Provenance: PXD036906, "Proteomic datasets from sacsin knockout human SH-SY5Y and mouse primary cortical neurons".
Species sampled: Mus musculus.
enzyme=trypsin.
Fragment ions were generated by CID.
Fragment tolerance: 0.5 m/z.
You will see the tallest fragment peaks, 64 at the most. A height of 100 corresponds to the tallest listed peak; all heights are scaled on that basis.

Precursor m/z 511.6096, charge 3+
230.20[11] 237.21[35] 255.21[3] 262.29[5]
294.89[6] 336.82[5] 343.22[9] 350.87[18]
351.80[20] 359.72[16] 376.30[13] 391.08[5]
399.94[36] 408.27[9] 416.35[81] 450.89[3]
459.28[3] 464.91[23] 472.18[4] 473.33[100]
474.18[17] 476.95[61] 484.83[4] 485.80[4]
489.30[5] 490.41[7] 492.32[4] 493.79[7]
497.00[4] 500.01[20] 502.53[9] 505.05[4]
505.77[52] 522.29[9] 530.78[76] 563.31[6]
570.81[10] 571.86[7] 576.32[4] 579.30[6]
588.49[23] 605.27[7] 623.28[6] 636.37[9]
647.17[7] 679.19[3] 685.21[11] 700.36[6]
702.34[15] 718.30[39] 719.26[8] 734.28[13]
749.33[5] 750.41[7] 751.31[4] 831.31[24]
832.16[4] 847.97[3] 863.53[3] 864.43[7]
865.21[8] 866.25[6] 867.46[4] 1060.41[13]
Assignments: [(376.30, "y1 +K(tmt)"), (473.33, "y2 +P"), (237.21, "y2(2+)"), (588.49, "y3 +D"), (702.34, "y4 +N"), (351.80, "y4(2+)"), (408.27, "y5(2+) +L"), (576.32, "b3 +(tmt)-C(cam)GE"), (647.17, "b4 +A"), (718.30, "b5 +A"), (359.72, "b5(2+)"), (831.31, "b6 +L"), (416.35, "b6(2+)"), (1060.41, "b8 +ND"), (530.78, "b8(2+)"), (579.30, "b9(2+) +P"), (685.21, "y4-NH3"), (350.87, "b5-H2O(2+)"), (505.77, "precursor-H2O(3+)"), (474.18, "y2 iso1"), (719.26, "b5 iso1"), (832.16, "b6 iso1")]
Top candidate: (tmt)-C(cam)GEAALNDPK(tmt), very high
Modifications: a TMT 6/10/11-plex tag on the N-terminus, carbamidomethylation on C1 and a TMT 6/10/11-plex tag on K10
Molecular formula: C59[13C]8H111N15[15N]2O21S
Precursor mass error: -0.0 ppm
Explained intensity: 62%
Backbone bonds with an ion: 7 of 9
Source protein: Cullin-1 (Cul1, Q9WTX6)
Protein positions: 355-364
Observed mass: 1531.807 Da
Order taken from the database: C1-E3